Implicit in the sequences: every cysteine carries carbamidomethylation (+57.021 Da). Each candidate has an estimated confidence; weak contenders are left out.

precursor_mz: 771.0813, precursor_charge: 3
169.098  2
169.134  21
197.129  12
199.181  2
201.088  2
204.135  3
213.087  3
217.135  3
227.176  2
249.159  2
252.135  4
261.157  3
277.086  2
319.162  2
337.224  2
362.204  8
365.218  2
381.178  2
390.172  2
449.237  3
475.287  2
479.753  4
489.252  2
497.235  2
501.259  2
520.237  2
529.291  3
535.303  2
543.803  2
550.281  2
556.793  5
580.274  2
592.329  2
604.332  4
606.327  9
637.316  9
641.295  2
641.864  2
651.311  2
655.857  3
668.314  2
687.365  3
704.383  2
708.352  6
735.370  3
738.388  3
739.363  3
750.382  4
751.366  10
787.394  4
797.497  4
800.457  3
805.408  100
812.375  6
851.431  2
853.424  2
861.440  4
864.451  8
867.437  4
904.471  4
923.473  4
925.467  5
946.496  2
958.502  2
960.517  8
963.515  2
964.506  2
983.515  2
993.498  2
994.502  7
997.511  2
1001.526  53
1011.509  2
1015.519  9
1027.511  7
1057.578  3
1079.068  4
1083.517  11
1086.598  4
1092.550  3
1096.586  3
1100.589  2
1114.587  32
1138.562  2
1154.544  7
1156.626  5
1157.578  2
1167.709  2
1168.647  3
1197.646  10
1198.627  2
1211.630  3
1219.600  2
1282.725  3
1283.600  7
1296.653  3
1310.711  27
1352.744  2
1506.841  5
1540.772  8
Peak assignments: y2 +GK (204.14), y4 +AS (362.20), y5 +S (449.24), y6 +T (550.28), y7 +S (637.32), y7^2 (319.16), y8 +A (708.35), y9 +P (805.41), y10 +V (904.47), y11 +P (1001.53), y11^2 (501.26), y12 +V (1100.59), y13 +P (1197.65), y22^2 (1079.07), b3 +GPP (252.14), b4 +L (365.22), b10 (1015.52), b11 +V (1114.59), b12 +P (1211.63), b12^2 (606.33), b13 +V (1310.71), b13^2 (655.86), b14^2 +P (704.38), b15 +V (1506.84), y9-H2O (787.39), y11-H2O (983.52), b10-H2O (997.51), b11-H2O (1096.59), a4 (337.22), a11 (1086.60), int PA (169.10), int VP-CO (169.13), int VP (197.13), int IL-CO (199.18), int IL (227.18)
Candidate peptides:
1. GPPLGILDHDVPVPVPASTSASGK, probability 99%
Monoisotopic mass: 2310.2220 Da; Share of listed intensity explained: 62%; Backbone bonds with an ion: 15 of 23; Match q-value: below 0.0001; Protein match: Calcineurin-like phosphoesterase domain-containing protein (SMACR_06644, A0A8S8ZS81); Position in protein: 274-297; Stretches of unproven order: G1-P2, G5-D10, A21-S22, G23-K24

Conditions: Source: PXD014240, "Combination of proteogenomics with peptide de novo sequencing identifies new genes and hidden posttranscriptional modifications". Organism: Sordaria macrospora. Conditions of this sample: strain: R19027 (wild type); genotype: wild type; genome: PRJNA391581; material: mycelium; time: 7 days; medium: BMM liquid medium; method: trypsin digestion, pH 8. Enzyme used for proteolysis: trypsin.